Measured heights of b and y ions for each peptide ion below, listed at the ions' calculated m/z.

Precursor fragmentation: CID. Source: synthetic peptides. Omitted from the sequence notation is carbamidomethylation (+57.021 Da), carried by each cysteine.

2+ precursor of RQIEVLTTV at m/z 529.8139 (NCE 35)
219.134[561] <y2>
264.150[1] <b4 2+>
285.167[25] <b2>
320.182[368] <y3>
370.227[71] <b6 2+>
398.251[87] <b3>
420.751[147] <b7 2+>
433.266[318] <y4>
471.274[522] <b8 2+>
527.294[2] <b4>
626.362[570] <b5>
661.377[39] <y6>
739.446[918] <b6>
774.461[13] <y7>
840.494[999] <b7>
902.519[1] <y8>
941.541[149] <b8>

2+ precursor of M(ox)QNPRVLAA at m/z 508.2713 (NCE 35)
161.092[51] <y2>
265.176[1] <y5 2+>
274.176[21] <y3>
276.101[155] <b2>
313.703[4] <y6 2+>
322.153[14] <b5 2+>
370.724[4] <y7 2+>
371.687[92] <b6 2+>
373.245[36] <y4>
390.144[158] <b3>
428.229[512] <b7 2+>
434.754[4] <y8 2+>
463.747[999] <b8 2+>
487.197[14] <b4>
529.346[22] <y5>
626.398[401] <y6>
643.298[41] <b5>
740.441[282] <y7>
742.366[112] <b6>
855.451[187] <b7>
868.500[12] <y8>
926.488[16] <b8>

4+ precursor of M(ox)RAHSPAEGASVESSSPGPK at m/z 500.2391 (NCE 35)
147.113[3] <y1>
171.418[11] <b4 3+>
188.094[18] <b3 2+>
199.624[24] <y4 2+>
200.429[11] <b5 3+>
243.140[7] <y5 2+>
244.166[23] <y2>
256.459[10] <b7 3+>
256.624[10] <b4 2+>
299.473[13] <b8 3+>
300.140[38] <b5 2+>
301.187[19] <y3>
304.144[6] <b2>
318.480[7] <b9 3+>
330.172[198] <y7 2+>
342.159[19] <b10 3+>
371.170[82] <b11 3+>
375.181[18] <b3>
384.185[17] <b7 2+>
394.693[246] <y8 2+>
398.240[911] <y4>
404.193[234] <b12 3+>
444.227[92] <y9 2+>
447.207[999] <b13 3+>
448.706[31] <b8 2+>
476.217[553] <b14 3+>
485.272[279] <y5>
512.735[171] <b10 2+>
523.262[19] <y11 2+>
534.239[76] <b16 3+>
556.251[976] <b11 2+>
565.604[66] <y18 3+>
566.590[47] <b17 3+>
572.304[263] <y6>
585.597[35] <b18 3+>
599.272[43] <b5>
605.785[386] <b12 2+>
616.294[9] <y13 2+>
617.638[19] <y19 3+>
617.948[19] <b19 3+>
651.812[13] <y14 2+>
659.336[500] <y7>
670.307[555] <b13 2+>
696.325[13] <b6>
700.339[14] <y15 2+>
713.823[40] <b14 2+>
757.339[37] <b15 2+>
767.362[9] <b7>
788.378[253] <y8>
812.384[8] <y17 2+>
887.447[4] <y9>
896.404[9] <b8>

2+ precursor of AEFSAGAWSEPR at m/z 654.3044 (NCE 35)
201.087[41] <b2>
272.172[405] <y2>
348.155[89] <b3>
373.185[3] <y6 2+>
401.214[257] <y3>
435.187[63] <b4>
437.214[10] <y8 2+>
480.730[7] <y9 2+>
488.246[567] <y4>
506.225[170] <b5>
554.265[648] <y10 2+>
563.246[60] <b6>
618.786[9] <y11 2+>
634.283[234] <b7>
674.326[559] <y5>
745.363[174] <y6>
802.384[999] <y7>
820.362[209] <b8>
873.421[241] <y8>
907.394[206] <b9>
960.453[251] <y9>
1036.437[253] <b10>
1107.522[124] <y10>
1133.490[9] <b11>
1236.564[1] <y11>

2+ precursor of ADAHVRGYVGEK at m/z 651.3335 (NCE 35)
187.071[1] <b2>
258.108[1] <b3>
276.155[1] <y2>
333.177[1] <y3>
395.167[2] <b4>
404.719[1] <y7 2+>
454.253[13] <y8 2+>
485.249[1] <b9 2+>
494.236[2] <b5>
513.759[59] <b10 2+>
522.783[999] <y9 2+>
578.281[133] <b11 2+>
595.309[3] <y5>
615.815[8] <y11 2+>
808.431[8] <y7>
870.422[1] <b8>
969.490[1] <b9>
1026.512[8] <b10>
1044.558[75] <y9>
1155.554[29] <b11>

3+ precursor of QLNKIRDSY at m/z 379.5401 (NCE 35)
182.081[635] <y1>
242.150[50] <b2>
269.113[403] <y2>
299.190[20] <b5 2+>
327.166[201] <y5 2+>
356.193[3] <b3>
384.140[26] <y3>
391.214[252] <y6 2+>
434.754[196] <b7 2+>
448.235[999] <y7 2+>
478.270[490] <b8 2+>
484.288[40] <b4>
504.777[166] <y8 2+>
540.241[369] <y4>
653.325[102] <y5>

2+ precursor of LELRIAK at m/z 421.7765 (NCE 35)
147.113[135] <y1>
218.150[58] <y2>
243.134[344] <b2>
244.171[35] <y4 2+>
300.713[442] <y5 2+>
313.205[7] <b5 2+>
331.234[46] <y3>
348.724[17] <b6 2+>
356.218[48] <b3>
365.235[101] <y6 2+>
487.335[107] <y4>
512.319[87] <b4>
600.419[999] <y5>
625.403[116] <b5>
696.440[697] <b6>
729.462[163] <y6>

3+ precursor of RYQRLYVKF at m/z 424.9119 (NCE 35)
166.086[323] <y1>
197.128[7] <y3 2+>
294.181[147] <y2>
302.669[42] <b4 2+>
320.172[22] <b2>
335.202[11] <y5 2+>
359.211[20] <b5 2+>
393.250[117] <y3>
413.253[183] <y6 2+>
440.743[66] <b6 2+>
448.230[8] <b3>
477.282[22] <y7 2+>
490.277[251] <b7 2+>
554.325[999] <b8 2+>
556.313[579] <y4>
604.331[6] <b4>
669.397[5] <y5>
717.415[3] <b5>
825.498[1] <y6>
880.479[3] <b6>
953.557[1] <y7>
979.547[1] <b7>
1116.620[1] <y8>

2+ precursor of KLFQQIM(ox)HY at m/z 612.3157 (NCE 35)
182.081[15] <y1>
242.186[68] <b2>
259.160[12] <b4 2+>
290.133[4] <y4 2+>
319.140[429] <y2>
323.190[4] <b5 2+>
354.163[29] <y5 2+>
379.732[13] <b6 2+>
389.255[108] <b3>
418.192[14] <y6 2+>
453.249[31] <b7 2+>
466.175[310] <y3>
491.726[61] <y7 2+>
517.313[72] <b4>
521.779[999] <b8 2+>
548.268[573] <y8 2+>
579.260[201] <y4>
645.372[61] <b5>
707.318[122] <y5>
758.456[266] <b6>
835.377[145] <y6>
905.491[586] <b7>
982.445[479] <y7>
1042.550[69] <b8>
1095.529[327] <y8>

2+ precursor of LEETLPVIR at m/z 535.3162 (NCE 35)
175.119[23] <y1>
243.134[354] <b2>
288.203[21] <y2>
299.208[2] <y5 2+>
349.732[1] <y6 2+>
372.177[126] <b3>
387.271[13] <y3>
414.253[32] <y7 2+>
473.224[94] <b4>
478.774[41] <y8 2+>
484.324[999] <y4>
586.308[422] <b5>
597.408[153] <y5>
683.361[5] <b6>
698.456[298] <y6>
782.429[10] <b7>
827.499[879] <y7>
895.513[20] <b8>
956.541[18] <y8>

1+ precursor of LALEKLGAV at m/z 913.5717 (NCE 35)
298.213[23] <b3>
359.229[6] <y4>
427.255[169] <b4>
487.324[146] <y5>
555.350[193] <b5>
616.366[59] <y6>
668.434[972] <b6>
725.456[382] <b7>
729.451[93] <y7>
796.493[999] <b8>
800.488[14] <y8>

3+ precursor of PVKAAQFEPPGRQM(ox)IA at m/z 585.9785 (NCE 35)
197.128[7] <b2>
203.139[7] <y2>
234.152[1] <b5 2+>
298.182[4] <b6 2+>
325.223[8] <b3>
346.181[1] <y6 2+>
350.174[4] <y3>
371.716[17] <b7 2+>
394.708[21] <y7 2+>
396.261[5] <b4>
436.237[278] <b8 2+>
443.234[999] <y8 2+>
467.298[9] <b5>
478.233[2] <y4>
484.764[128] <b9 2+>
507.755[10] <y9 2+>
533.290[7] <b10 2+>
595.356[19] <b6>
634.334[3] <y5>
639.851[14] <b12 2+>
645.319[6] <y11 2+>
691.356[10] <y6>
703.881[9] <b13 2+>
716.356[4] <y13 2+>
742.425[19] <b7>
777.398[117] <b14 2+>
780.404[29] <y14 2+>
788.408[114] <y7>
829.938[2] <y15 2+>
833.940[13] <b15 2+>
871.467[339] <b8>
885.461[264] <y8>
968.520[9] <b9>
1014.504[4] <y9>
1161.572[1] <y10>

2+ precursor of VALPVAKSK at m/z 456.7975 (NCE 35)
147.113[5] <y1>
171.113[165] <b2>
217.142[1] <y4 2+>
234.145[9] <y2>
284.197[156] <b3>
315.203[119] <y6 2+>
340.229[2] <b7 2+>
371.745[379] <y7 2+>
381.250[8] <b4>
383.745[2] <b8 2+>
407.263[65] <y8 2+>
433.277[34] <y4>
480.318[6] <b5>
532.345[25] <y5>
551.355[13] <b6>
629.398[999] <y6>
679.450[5] <b7>
742.482[102] <y7>
766.482[11] <b8>
813.519[26] <y8>